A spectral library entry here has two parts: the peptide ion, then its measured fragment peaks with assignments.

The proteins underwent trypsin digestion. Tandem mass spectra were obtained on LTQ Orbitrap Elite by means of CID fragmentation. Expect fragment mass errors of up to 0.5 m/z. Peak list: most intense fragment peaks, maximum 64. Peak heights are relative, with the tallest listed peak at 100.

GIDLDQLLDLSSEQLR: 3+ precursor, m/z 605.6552
201.10(5)
286.06(11) = b3
288.26(7) = y2
316.39(7)
342.35(7)
360.21(5) = y6++
371.25(5) = a4
399.14(15) = b4
416.37(26) = y3
434.79(5) = b8++
465.48(9) = y8-H2O++
470.30(5)
474.27(5) = y8++
483.32(6) = b9-H2O++
512.83(7)
514.35(12) = b5
526.47(5)
530.82(13) = y9++
545.32(35) = y4
548.64(21)
561.15(9)
569.66(11)
577.41(7)
578.41(10) = y10-H2O++
583.36(11) = b11-H2O++
585.32(8)
587.51(41) = y10++
588.22(12)
589.16(5)
592.34(35) = b11++
593.68(100)
596.58(11)
624.63(7)
626.96(5) = b12-H2O++
632.37(67) = y5
633.62(5)
642.50(15) = b6 or y11-H2O++
651.48(9) = y11++
660.42(5)
683.45(24)
691.26(8)
698.48(6)
700.00(10)
701.34(6) = y6-H2O
708.96(20) = y12++
719.52(73) = y6
747.38(10)
755.56(37) = b14-H2O++ or b7
764.36(6) = b14++
765.50(15) = y13++
773.40(5)
785.85(6)
805.02(28)
811.56(6)
813.97(26) = y14-H2O++
820.96(17) = b15++
823.05(52) = y14++
832.60(7) = y7
868.52(20) = b8
926.67(10)
947.66(10) = y8
982.70(5)
983.55(51) = b9
1096.67(13) = b10
Conf.: 99%